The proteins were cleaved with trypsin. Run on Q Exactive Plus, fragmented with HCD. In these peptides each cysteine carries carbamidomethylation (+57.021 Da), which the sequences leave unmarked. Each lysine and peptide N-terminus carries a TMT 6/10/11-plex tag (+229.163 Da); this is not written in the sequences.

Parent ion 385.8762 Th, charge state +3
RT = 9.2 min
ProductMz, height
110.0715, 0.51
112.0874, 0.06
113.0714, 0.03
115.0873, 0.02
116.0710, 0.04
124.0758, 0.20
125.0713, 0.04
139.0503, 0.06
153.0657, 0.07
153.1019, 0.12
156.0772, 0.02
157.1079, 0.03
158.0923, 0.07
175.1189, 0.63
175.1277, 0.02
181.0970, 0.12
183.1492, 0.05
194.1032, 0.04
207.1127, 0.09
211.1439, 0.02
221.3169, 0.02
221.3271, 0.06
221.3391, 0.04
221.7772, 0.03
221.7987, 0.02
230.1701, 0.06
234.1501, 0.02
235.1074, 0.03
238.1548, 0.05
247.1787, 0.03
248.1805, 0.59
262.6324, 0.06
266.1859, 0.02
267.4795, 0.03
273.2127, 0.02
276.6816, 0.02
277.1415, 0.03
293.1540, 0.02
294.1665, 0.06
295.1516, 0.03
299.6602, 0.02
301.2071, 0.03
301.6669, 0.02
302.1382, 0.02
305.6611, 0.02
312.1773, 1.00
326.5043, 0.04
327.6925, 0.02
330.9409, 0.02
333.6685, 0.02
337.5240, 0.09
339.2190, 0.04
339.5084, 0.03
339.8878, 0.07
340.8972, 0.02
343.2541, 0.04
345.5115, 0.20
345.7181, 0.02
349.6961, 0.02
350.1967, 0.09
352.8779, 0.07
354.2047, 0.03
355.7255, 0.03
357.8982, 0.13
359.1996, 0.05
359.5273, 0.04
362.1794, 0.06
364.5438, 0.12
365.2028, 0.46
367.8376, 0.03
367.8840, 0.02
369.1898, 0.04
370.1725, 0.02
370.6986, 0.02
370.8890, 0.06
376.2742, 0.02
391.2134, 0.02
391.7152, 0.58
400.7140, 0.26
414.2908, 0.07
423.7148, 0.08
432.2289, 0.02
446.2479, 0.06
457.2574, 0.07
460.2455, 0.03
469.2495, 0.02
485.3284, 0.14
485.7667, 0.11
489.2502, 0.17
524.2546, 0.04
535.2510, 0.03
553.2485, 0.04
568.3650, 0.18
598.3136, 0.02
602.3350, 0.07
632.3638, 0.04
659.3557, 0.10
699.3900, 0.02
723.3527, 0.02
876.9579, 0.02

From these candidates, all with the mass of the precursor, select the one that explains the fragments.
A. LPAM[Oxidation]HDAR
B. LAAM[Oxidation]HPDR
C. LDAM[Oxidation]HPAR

It is B, LAAM[Oxidation]HPDR.

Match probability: 98%
Identified fragments: y1 at 175.1189, imm H at 110.0715, b4-64 at 568.3650, b3 at 485.3284, precursor-64^3 at 364.5438, y1-17 at 158.0923, b2 at 414.2908, y4^2 at 262.6324, whole tag at 230.1701, imm R-17 at 112.0874, b4 at 632.3638, y3^2 at 194.1032, y4 at 524.2546, b1 at 343.2541, y3-18 at 369.1898, y1-18 at 157.1079, y3-17 at 370.1725